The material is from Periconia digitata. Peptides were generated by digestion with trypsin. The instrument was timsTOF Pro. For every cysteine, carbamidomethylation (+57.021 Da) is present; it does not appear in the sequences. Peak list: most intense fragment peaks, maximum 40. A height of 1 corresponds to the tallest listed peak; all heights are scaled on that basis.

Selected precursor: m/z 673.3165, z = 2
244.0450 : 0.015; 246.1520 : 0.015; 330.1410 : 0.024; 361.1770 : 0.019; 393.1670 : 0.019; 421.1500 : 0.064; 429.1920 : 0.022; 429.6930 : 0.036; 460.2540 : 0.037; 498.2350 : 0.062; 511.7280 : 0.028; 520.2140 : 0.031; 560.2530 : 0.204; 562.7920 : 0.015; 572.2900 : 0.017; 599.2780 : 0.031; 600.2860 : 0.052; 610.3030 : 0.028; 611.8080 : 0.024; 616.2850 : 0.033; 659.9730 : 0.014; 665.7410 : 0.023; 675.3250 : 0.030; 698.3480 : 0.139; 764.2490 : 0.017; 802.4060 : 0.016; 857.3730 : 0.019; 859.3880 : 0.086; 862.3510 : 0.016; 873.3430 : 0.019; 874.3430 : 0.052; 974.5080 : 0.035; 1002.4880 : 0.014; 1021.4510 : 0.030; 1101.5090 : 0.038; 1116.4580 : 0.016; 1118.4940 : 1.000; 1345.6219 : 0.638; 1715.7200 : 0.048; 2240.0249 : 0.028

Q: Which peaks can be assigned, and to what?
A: {"246.1520": "y2", "361.1770": "y3", "421.1500": "PYC internal", "429.6930": "y7²⁺", "498.2350": "y4", "520.2140": "PYCV internal", "599.2780": "y5", "616.2850": "y10²⁺", "698.3480": "y6", "1021.4510": "y8", "1118.4940": "y9"}

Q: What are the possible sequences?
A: GGIPYCVTHDAR 99%